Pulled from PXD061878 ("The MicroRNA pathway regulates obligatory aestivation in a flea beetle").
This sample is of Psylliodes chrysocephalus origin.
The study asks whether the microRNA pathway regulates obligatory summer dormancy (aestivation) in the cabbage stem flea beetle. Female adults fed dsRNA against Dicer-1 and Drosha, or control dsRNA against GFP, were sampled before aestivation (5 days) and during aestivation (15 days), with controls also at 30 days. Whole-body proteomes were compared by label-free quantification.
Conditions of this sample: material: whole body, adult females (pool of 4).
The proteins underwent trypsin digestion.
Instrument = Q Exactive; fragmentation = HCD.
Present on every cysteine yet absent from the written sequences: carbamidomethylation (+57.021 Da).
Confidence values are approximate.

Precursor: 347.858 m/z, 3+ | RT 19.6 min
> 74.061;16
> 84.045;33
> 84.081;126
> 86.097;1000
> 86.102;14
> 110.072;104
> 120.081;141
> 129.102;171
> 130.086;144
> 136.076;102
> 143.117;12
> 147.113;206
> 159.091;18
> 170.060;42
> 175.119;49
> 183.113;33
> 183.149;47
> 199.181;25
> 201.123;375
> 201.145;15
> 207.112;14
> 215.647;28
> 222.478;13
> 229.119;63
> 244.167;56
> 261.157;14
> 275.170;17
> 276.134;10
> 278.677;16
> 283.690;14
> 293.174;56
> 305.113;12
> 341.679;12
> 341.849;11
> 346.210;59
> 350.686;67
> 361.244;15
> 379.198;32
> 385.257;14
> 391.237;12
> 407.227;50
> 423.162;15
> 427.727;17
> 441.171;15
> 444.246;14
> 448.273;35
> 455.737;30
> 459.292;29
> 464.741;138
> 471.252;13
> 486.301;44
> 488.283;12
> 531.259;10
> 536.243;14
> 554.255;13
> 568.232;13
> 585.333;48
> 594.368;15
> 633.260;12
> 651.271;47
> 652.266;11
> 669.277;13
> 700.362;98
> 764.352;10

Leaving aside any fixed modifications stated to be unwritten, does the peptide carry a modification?
No, none.

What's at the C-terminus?
The residue is lysine (K).

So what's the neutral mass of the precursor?
Subtract 1.00728 from the m/z and multiply the result by 3: 1040.552 Da.

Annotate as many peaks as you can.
{"147.113": "y1", "74.061": "y1^2+", "361.244": "y3", "448.273": "y4", "585.333": "y5", "293.174": "y5^2+", "700.362": "y6", "350.686": "y6^2+", "407.227": "y7^2+", "464.741": "y8^2+", "229.119": "b2", "129.102": "y1-H2O", "130.086": "y1-NH3", "341.679": "y6-H2O^2+", "455.737": "y8-H2O^2+", "764.352": "b7-H2O", "201.123": "a2", "341.849": "precursor-H2O^3+", "441.171": "internal-DHST", "84.081": "imm. K-NH3", "86.097": "imm. L/I", "110.072": "imm. H"}

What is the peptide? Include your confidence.
#1 IDIDHSTIK (confidence 0.99)